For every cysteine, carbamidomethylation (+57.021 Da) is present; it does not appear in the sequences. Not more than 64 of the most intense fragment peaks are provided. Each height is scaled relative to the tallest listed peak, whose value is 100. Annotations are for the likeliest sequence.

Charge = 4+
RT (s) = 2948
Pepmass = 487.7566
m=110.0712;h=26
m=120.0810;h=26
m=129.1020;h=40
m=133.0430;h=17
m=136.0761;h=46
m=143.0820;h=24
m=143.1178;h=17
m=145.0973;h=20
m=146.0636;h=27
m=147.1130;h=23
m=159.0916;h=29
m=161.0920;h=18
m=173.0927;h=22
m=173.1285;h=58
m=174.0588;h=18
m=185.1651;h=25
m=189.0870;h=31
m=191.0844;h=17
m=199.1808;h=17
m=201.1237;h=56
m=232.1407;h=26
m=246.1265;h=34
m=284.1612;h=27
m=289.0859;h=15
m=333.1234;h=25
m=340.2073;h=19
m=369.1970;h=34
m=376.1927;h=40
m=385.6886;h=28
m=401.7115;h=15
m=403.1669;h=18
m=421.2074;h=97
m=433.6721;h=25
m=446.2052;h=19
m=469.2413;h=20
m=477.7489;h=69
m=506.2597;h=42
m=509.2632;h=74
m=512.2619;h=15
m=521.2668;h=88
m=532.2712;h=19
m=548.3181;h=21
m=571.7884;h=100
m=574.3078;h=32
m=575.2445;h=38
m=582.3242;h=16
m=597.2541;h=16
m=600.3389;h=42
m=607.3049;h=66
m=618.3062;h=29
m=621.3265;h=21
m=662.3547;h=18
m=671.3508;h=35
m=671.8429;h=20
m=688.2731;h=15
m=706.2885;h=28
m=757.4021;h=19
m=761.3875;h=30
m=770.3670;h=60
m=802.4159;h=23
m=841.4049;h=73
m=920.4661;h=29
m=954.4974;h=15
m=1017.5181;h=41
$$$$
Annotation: [(110.0712, "imm H"), (129.1020, "y1-H2O"), (133.0430, "imm C(cam)"), (136.0761, "imm Y"), (147.1130, "y1"), (469.2413, "b4-H2O"), (506.2597, "b9-NH3 2+"), (509.2632, "y8 2+"), (582.3242, "b5-H2O"), (600.3389, "b5"), (607.3049, "y15 3+"), (757.4021, "y6"), (920.4661, "y7"), (1017.5181, "y8")]
Sequences that fit:
1) KEQTLISMPYHVCTLK - 99%
Modified residues: only the fixed ones
Molecular formula: C86H142N22O25S2
Precursor mass error: +0.8 ppm
Matched intensity: 24%
Precursor neutral mass: 1946.997 Da
Order not fixed by the main ion series: E2-L5, I6-M8, H11-L15
Further peaks fit a co-eluting peptide: ATCIEMVTSLAYTHHGR, 4+, precursor 487.49. Ions: b2 173.0927, y2 232.1407, b3 333.1234, y3 369.1970, b4 446.2052, b6 706.2885, y6 770.3670, y7 841.4049

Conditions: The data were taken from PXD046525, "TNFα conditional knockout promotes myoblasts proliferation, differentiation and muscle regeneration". In terms of species, the sample is from Mus musculus. The sample: material: primary myoblasts; genotype: floxed control (Tnf flox); time: 2 days differentiation; extract: cytoplasmic protein fraction. Cleavage enzyme: trypsin. Acquisition: HCD on Orbitrap Exploris 480.